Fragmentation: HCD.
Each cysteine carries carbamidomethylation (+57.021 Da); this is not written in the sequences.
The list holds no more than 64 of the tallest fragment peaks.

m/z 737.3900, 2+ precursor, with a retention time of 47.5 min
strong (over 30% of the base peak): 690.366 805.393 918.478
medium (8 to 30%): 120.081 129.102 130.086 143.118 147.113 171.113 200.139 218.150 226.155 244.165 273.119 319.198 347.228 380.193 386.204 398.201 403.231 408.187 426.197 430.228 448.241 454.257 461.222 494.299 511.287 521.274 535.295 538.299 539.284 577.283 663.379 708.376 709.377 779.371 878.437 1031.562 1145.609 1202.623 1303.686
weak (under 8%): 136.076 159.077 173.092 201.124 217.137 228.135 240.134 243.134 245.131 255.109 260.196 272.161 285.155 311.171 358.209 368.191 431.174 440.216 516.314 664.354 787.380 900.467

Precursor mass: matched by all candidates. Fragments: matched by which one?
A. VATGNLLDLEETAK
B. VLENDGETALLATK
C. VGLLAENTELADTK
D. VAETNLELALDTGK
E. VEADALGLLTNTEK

Candidate A, VATGNLLDLEETAK. The matched b and y ions number 14 for A, 2 for B, 1 for C, 3 for D and 1 for E.

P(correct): 0.90
What each peak is:
- 129.102: y1-H2O
- 130.086: y1-NH3
- 143.118: a2
- 147.113: y1
- 159.077: int TG
- 171.113: b2
- 173.092: int AT
- 200.139: y2-H2O
- 201.124: y2-NH3
- 218.150: y2
- 228.135: int NL
- 243.134: int LE
- 244.165: a3
- 255.109: int TGN-H2O
- 272.161: b3
- 273.119: int TGN
- 285.155: int GNL
- 311.171: b4-H2O
- 319.198: y3
- 386.204: int TGNL
- 426.197: b5-NH3
- 430.228: y4-H2O
- 431.174: int EETA
- 448.241: y4
- 538.299: b6-H2O
- 539.284: b6-NH3
- 577.283: y5
- 690.366: y6
- 787.380: y7-H2O
- 805.393: y7
- 900.467: y8-H2O
- 918.478: y8
- 1031.562: y9
- 1145.609: y10
- 1202.623: y11
- 1303.686: y12